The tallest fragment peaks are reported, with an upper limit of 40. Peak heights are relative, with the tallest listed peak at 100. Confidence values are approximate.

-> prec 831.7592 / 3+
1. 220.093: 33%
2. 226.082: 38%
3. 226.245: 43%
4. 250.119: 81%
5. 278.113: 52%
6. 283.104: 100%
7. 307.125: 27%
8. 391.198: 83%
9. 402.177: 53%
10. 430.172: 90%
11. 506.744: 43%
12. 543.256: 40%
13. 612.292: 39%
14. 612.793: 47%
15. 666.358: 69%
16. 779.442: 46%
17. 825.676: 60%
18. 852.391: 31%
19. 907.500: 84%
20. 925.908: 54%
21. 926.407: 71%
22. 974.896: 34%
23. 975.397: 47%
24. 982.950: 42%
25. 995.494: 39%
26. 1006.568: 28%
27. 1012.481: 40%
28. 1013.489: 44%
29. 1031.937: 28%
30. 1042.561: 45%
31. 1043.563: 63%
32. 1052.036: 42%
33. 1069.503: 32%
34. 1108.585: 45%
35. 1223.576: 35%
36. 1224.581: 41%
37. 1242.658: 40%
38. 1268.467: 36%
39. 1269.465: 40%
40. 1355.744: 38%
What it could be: {"NYLLLAC[Carbamidomethyl]HASNETVQLYQLSR": "fairly confident"}
Modifications: carbamidomethylation on C7 | Molecular formula: C109H173N31O34S | Calculated mass: 2492.2482 Da | Error: +3.0 ppm | Matched intensity: 29% | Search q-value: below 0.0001 | Protein match: Mitochondrial pyruvate carrier 1 (MPC1, Q949R9) | Position in protein: 71-91 | Order taken from the database: N1-Y2, L5-T13, Y17-R21
Annotated peaks: 250.119 a2, 278.113 b2, 391.198 b3, 666.358 y5, 779.442 y6, 907.500 y7, 995.494 y17++, 1006.568 y8, 1052.036 y18++, 1108.585 y19++

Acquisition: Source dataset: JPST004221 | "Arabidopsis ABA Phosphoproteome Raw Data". Sample origin: Arabidopsis thaliana. The enzyme used for digestion was trypsin. These are HCD spectra acquired on Q Exactive.